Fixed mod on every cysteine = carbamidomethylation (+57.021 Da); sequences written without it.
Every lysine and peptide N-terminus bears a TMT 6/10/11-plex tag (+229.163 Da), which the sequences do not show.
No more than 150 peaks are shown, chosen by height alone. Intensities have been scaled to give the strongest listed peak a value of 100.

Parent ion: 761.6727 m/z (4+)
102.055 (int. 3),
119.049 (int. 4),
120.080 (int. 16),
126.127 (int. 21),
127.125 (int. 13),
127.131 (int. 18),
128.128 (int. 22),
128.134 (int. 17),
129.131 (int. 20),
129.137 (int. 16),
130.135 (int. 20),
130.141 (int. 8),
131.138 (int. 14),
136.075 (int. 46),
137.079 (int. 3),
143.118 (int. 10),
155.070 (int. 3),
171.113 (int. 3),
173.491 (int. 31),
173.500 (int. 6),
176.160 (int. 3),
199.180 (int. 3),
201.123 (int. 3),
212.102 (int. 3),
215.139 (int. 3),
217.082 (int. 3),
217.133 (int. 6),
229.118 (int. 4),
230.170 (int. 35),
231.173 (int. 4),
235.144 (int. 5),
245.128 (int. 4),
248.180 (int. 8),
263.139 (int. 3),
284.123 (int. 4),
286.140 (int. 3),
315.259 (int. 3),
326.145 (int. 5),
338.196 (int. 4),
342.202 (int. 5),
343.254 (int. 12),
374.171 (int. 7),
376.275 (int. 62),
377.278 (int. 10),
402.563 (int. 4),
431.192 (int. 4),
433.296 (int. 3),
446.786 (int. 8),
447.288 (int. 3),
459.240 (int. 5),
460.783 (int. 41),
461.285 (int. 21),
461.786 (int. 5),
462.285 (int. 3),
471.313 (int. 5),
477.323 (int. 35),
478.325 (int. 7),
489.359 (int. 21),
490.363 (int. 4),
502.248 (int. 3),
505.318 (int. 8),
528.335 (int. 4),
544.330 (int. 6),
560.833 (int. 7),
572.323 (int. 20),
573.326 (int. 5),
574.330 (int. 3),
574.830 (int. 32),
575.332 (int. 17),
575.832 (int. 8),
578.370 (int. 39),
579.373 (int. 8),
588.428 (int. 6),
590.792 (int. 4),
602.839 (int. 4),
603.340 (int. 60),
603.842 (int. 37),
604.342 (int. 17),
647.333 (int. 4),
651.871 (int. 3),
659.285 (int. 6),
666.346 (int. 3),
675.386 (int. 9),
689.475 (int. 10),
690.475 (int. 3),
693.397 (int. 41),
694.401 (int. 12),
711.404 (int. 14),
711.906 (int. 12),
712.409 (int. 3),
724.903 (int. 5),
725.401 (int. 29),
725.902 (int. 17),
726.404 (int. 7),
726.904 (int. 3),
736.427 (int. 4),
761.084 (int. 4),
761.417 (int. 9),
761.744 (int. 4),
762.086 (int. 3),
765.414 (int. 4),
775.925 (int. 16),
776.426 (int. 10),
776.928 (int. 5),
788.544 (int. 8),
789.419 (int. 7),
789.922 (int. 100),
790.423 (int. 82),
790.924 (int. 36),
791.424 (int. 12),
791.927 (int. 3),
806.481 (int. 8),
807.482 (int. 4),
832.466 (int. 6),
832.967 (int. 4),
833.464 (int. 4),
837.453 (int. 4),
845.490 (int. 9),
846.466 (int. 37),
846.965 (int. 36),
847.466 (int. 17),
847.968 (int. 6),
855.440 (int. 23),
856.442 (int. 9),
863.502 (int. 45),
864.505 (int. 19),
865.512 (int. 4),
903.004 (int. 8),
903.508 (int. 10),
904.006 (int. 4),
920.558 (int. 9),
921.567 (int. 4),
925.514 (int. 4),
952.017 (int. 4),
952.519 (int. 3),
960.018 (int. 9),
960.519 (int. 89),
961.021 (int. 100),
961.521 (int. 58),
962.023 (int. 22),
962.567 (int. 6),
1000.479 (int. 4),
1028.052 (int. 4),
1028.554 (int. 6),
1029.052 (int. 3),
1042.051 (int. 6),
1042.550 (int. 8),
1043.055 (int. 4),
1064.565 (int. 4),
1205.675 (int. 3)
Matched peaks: 376.275 y1, 489.359 y2, 588.428 y3, 689.475 y4, 788.544 y5, 459.240 b3, 572.323 b4, 855.440 b7, 544.330 a4, 120.080 immonium F, 230.170 cleaved tag, 126.127 reporter, 127.125 reporter, 127.131 reporter, 128.128 reporter, 128.134 reporter, 129.131 reporter, 129.137 reporter, 130.135 reporter, 130.141 reporter, 131.138 reporter, 231.173 cleaved tag isotope, 377.278 y1 isotope, 490.363 y2 isotope, 573.326 b4 isotope, 574.330 b4 2nd isotope, 690.475 y4 isotope, 856.442 b7 isotope
Assignment: DGGIPADPNNIFLSTGASDAIVTVLK, high
Modifications: only the fixed ones
Chemical formula: C130[13C]8H225N31[15N]2O43
Calculated mass: 3042.6643 Da
Intensity explained: 20%
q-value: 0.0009
Order not fixed by the main ion series: D1-G3, P5-D7, P8-I21

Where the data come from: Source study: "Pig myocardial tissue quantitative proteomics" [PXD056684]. Organism of origin: Sus scrofa domesticus. Sample conditions: strain: Large White; material: myocardial tissue. The digest was prepared with trypsin. Setup: Orbitrap Fusion, HCD.